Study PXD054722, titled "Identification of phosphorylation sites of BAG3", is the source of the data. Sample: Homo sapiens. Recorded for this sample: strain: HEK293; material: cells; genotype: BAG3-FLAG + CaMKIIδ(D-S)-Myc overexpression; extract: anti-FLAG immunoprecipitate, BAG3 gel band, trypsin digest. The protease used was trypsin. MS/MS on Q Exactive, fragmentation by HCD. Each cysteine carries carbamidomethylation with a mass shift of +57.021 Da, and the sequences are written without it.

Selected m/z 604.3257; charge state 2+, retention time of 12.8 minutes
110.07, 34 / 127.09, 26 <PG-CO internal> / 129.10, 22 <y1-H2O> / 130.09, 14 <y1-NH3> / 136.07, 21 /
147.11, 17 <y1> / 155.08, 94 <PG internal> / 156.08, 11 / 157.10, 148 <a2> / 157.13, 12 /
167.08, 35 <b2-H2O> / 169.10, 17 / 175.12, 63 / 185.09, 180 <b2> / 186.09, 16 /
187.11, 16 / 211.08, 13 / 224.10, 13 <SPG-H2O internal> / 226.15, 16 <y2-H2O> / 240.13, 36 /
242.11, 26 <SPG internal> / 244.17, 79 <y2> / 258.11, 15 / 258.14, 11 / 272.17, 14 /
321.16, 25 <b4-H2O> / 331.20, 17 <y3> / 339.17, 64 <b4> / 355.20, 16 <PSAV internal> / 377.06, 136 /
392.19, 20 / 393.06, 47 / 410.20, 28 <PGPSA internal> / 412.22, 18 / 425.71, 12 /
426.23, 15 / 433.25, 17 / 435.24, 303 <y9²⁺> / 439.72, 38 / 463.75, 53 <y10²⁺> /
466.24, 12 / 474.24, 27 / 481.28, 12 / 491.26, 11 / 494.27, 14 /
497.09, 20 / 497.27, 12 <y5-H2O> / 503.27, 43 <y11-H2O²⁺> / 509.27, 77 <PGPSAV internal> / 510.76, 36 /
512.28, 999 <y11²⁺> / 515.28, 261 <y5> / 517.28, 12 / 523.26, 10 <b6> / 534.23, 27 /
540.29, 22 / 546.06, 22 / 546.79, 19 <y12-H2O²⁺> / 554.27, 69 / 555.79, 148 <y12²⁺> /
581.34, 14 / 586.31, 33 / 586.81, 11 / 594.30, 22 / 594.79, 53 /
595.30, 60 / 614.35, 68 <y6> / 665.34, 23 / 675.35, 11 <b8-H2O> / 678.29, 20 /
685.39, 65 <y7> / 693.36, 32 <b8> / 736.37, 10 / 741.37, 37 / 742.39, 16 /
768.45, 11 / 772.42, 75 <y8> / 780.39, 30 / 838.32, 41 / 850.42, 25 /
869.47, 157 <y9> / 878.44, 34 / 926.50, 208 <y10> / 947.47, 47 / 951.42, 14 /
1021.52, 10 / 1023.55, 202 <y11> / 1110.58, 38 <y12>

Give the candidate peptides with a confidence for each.
PSPGPSAVPSSPK
How sure: fairly confident
Other possibilities: none found

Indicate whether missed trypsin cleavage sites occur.
Zero missed sites.

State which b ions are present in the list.
b2, b4, b6 and b8.

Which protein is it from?
BAG family molecular chaperone regulator 3 (BAG3, O95817), residues 376 to 388.

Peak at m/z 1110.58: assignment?
m/z 1110.58 represents y12, namely the last 12 residues (SPGPSAVPSSPK), charge 1+.